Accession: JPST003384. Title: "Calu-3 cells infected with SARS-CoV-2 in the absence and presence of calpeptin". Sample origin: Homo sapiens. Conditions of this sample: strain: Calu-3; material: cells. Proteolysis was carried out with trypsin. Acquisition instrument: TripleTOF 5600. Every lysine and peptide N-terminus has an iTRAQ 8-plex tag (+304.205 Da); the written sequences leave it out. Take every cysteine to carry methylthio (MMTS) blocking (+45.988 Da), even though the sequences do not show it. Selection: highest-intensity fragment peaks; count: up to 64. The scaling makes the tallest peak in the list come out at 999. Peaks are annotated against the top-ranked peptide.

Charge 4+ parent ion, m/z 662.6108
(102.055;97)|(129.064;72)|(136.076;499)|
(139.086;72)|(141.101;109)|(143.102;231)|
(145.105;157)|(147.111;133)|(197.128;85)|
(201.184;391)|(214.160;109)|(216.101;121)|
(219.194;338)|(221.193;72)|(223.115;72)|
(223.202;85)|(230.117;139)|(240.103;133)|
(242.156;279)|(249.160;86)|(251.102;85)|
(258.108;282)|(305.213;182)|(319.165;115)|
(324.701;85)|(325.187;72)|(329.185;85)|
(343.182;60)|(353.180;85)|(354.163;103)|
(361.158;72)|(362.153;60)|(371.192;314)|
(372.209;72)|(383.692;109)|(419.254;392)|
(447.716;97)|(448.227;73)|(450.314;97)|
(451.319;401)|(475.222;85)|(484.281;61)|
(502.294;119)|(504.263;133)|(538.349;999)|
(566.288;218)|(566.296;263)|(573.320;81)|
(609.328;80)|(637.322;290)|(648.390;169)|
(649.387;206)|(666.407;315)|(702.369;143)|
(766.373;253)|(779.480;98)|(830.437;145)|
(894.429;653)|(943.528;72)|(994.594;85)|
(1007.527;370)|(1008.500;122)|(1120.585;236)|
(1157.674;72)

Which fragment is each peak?
451.32 [y1 +K], 538.35 [y2 +S], 666.41 [y3 +Q], 779.48 [y4 +I], 994.59 [y6 +SQ], 419.25 [b1 +N], 566.29 [b2 +M[+15.9949]], 637.32 [b3 +A], 766.37 [b4 +E], 894.43 [b5 +Q], 1007.53 [b6 +I], 1120.59 [b7 +I], 648.39 [y3-H2O], 649.39 [y3-NH3], 324.70 [y3-H2O 2+], 502.29 [b2-CH4SO], 702.37 [b4-CH4SO], 609.33 [a3], 251.10 [internal-YS], 258.11 [internal-EQ], 353.18 [internal-EQI-H2O], 371.19 [internal-EQI], 102.06 [E immonium], 136.08 [Y immonium], 305.21 [cleaved tag]

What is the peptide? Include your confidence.
NM[+15.9949]AEQIIQEIYSQIQSK
Match confidence: 0.99
Other possibilities: none in contention

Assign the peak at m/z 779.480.
The ion observed at m/z 779.480 is y4. It represents the last 4 residues (IQSK), charge 1+.